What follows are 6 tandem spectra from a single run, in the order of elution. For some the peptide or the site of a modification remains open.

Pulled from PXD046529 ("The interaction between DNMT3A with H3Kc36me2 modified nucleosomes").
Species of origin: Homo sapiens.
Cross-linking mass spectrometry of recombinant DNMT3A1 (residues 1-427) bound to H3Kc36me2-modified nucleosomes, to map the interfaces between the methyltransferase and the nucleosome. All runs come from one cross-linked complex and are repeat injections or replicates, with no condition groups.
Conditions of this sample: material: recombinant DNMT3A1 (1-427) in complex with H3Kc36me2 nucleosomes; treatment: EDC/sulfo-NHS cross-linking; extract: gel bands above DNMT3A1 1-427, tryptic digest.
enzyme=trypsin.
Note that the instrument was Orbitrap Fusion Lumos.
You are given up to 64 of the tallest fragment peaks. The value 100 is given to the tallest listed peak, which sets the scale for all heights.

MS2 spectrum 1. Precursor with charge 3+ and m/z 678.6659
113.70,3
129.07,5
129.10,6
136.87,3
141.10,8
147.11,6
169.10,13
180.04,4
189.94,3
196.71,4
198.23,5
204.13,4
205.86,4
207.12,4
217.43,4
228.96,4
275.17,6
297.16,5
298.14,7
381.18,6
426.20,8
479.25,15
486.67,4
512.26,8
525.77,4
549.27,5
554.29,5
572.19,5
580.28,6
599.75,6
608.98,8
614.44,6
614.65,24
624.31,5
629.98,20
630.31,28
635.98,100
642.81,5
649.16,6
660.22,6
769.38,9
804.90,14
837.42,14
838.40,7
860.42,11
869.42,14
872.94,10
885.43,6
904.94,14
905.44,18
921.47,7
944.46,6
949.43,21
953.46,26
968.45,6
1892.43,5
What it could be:
#1 GAPAEAGKEQKETNIESM[+15.9949]K (90%)
Molecular formula: C83H140N24O33S
Calculated mass: 2032.9735 Da
Bond coverage: 8 of 18
Measured neutral mass: 2032.976 Da
Fragment ions: 147.11 y1 | 381.18 y3 | 838.40 y7 | 769.38 y13²⁺ | 804.90 y14²⁺ | 869.42 y15²⁺ | 904.94 y16²⁺ | 953.46 y17²⁺ | 635.98 y17³⁺ | 129.07 b2 | 297.16 b4 | 426.20 b5 | 129.10 y1-H2O | 949.43 y8-H2O | 837.42 y15-CH4SO²⁺ | 860.42 y15-H2O²⁺ | 872.94 y16-CH4SO²⁺ | 921.47 y17-CH4SO²⁺ | 525.77 b11-NH3²⁺ | 298.14 int(PAE) | 554.29 int(PAEAGK) | 905.44 y16²⁺ iso1

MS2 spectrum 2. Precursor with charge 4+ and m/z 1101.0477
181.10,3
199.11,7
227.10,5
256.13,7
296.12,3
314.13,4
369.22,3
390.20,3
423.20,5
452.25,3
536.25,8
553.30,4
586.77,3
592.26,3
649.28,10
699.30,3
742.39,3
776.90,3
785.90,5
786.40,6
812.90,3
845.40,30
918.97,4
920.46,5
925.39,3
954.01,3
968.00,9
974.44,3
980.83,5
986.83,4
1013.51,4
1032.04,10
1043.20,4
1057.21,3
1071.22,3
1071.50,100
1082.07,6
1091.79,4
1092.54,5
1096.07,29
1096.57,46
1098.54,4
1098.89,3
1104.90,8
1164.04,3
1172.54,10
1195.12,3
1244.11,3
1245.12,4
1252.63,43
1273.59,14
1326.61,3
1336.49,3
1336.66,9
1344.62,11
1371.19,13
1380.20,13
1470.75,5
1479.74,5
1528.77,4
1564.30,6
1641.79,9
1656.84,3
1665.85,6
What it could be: unknown
Measured neutral mass: 4400.162 Da

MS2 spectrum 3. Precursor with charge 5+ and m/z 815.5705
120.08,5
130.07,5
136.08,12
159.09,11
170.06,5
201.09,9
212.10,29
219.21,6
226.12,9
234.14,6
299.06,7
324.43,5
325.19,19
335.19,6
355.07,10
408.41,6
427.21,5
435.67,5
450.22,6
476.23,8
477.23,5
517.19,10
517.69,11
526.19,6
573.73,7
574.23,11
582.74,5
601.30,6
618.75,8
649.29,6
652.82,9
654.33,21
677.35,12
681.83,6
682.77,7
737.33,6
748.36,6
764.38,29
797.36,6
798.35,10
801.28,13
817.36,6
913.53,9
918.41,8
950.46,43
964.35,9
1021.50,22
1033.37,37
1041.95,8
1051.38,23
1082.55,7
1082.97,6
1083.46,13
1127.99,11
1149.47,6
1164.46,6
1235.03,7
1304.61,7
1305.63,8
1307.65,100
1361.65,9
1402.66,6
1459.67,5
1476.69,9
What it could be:
#1 HM[+15.9949]NADTDYSIAEAAFNKGETAMTINGPWAWSNIDTSK (90%)
Molecular formula: C176H261N47O61S2
Calculated mass: 4072.8207 Da
Bond coverage: 14 of 36
Measured neutral mass: 4072.816 Da
Fragment ions: 234.14 y2 | 335.19 y3 | 450.22 y4 | 677.35 y6 | 764.38 y7 | 950.46 y8 | 1021.50 y9 | 652.82 y11²⁺ | 1361.65 y12 | 801.28 b7 | 964.35 b8 | 1051.38 b9 | 526.19 b9²⁺ | 1164.46 b10 | 582.74 b10²⁺ | 682.77 b12²⁺ | 1033.37 b9-H2O | 517.19 b9-H2O²⁺ | 573.73 b10-H2O²⁺ | 1082.97 b20-H2O²⁺ | 1083.46 b20-NH3²⁺ | 1235.03 b23-NH3²⁺ | 201.09 int(AE) | 120.08 imm(F) | 136.08 imm(Y) | 159.09 imm(W) | 517.69 b9-H2O²⁺ iso1

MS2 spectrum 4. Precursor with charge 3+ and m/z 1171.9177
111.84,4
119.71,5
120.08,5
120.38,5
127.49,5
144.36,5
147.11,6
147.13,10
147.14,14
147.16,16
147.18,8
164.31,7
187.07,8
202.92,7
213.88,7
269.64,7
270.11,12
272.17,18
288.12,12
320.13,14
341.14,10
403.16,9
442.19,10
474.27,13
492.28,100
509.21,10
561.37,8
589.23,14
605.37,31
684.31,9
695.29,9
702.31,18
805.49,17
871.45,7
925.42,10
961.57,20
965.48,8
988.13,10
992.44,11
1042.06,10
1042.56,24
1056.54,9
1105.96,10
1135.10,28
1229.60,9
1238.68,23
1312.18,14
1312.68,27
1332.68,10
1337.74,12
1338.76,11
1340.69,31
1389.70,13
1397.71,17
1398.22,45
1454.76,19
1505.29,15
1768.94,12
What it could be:
#1 GETAM[+15.9949]TINGPWAWSNIDTSKVNYGVTVLPTFK (90%)
Molecular formula: C159H241N39O49S
Calculated mass: 3512.7286 Da
Bond coverage: 15 of 31
Measured neutral mass: 3512.731 Da
Fragment ions: 147.11 y1 | 492.28 y4 | 605.37 y5 | 805.49 y7 | 961.57 y9 | 1238.68 y11 | 1337.74 y12 | 1768.94 y16 | 1042.06 y19²⁺ | 1135.10 y20²⁺ | 1312.18 y23²⁺ | 1340.69 y24²⁺ | 1397.71 y25²⁺ | 187.07 b2 | 288.12 b3 | 474.27 y4-H2O | 270.11 b3-H2O | 341.14 b4-H2O | 442.19 b5-CH4SO | 589.23 b6-H2O | 702.31 b7-H2O | 320.13 int(TAM[+15.9949]) | 120.08 imm(F) | 1042.56 y19²⁺ iso1 | 1312.68 y23²⁺ iso1 | 1398.22 y25²⁺ iso1

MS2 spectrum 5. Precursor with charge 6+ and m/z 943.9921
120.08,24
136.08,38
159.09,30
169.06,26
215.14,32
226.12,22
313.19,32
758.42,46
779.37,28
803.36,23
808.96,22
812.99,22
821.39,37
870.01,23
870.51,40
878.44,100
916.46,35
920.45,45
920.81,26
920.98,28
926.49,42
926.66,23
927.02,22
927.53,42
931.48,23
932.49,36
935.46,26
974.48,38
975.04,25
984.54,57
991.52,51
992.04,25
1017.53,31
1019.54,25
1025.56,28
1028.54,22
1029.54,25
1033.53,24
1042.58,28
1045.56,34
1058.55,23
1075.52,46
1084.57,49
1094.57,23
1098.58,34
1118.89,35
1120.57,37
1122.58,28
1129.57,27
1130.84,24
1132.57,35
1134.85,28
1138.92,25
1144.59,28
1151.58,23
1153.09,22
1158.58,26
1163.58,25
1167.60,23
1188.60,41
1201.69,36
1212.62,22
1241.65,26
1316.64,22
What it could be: no reliable match
Measured neutral mass: 5657.909 Da

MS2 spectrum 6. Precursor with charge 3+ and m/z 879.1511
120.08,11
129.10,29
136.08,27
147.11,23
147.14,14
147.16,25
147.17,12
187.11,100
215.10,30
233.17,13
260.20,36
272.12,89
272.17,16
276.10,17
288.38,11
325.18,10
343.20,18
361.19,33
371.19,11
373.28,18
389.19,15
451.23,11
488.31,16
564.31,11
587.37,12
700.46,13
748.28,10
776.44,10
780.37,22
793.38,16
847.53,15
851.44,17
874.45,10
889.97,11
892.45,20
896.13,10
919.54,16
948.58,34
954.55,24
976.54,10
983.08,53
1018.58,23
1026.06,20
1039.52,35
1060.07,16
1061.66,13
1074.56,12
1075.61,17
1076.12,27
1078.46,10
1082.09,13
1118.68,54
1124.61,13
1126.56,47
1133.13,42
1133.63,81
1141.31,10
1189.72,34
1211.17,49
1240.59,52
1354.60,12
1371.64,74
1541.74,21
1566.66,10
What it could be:
#1 YDIKDVGVDNAGAKAGLTFLVDLIK (90%)
Molecular formula: C120H195N29O37
Calculated mass: 2634.4269 Da
Bond coverage: 11 of 24
Measured neutral mass: 2634.431 Da
Fragment ions: 147.11 y1 | 260.20 y2 | 373.28 y3 | 488.31 y4 | 587.37 y5 | 700.46 y6 | 847.53 y7 | 948.58 y8 | 1061.66 y9 | 1118.68 y10 | 1189.72 y11 | 1074.56 b21²⁺ | 129.10 y1-H2O | 272.12 int(DVG) | 343.20 int(KDV) | 371.19 int(DVGV) | 120.08 imm(F) | 136.08 imm(Y)